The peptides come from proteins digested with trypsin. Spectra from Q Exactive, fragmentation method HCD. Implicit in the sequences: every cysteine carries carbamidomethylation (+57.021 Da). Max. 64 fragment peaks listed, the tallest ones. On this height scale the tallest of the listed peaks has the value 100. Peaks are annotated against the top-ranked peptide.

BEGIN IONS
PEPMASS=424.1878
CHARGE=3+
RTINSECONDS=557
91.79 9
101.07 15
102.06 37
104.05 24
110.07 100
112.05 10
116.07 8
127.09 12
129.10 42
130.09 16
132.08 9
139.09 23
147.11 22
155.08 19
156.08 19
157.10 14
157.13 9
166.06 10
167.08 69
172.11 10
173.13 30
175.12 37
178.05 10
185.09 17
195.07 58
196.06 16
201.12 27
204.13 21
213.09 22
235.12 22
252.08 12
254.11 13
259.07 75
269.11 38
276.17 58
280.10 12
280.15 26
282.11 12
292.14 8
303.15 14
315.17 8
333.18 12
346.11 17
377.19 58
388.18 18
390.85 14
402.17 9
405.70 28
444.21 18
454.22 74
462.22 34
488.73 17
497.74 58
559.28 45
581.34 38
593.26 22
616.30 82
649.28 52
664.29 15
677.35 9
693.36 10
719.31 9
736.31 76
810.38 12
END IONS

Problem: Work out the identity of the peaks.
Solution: 102.06: a1 | 104.05: imm M | 110.07: imm H | 127.09: int PG-CO | 155.08: int PG | 157.10: int SP-CO | 167.08: int SP-H2O | 175.12: y1 | 185.09: int SP | 213.09: b2-CH4SO | 259.07: b2-H2O | 276.17: y2 | 280.15: y5^2+ | 292.14: int PGH | 303.15: y9^3+ | 346.11: b3-H2O | 377.19: y7^2+ | 405.70: y8^2+ | 454.22: y9^2+ | 488.73: y10-H2O^2+ | 497.74: y10^2+ | 559.28: y5 | 616.30: y6 | 810.38: y8

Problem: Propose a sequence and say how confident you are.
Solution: EM(+15.99)SPGHGPGETR (very high)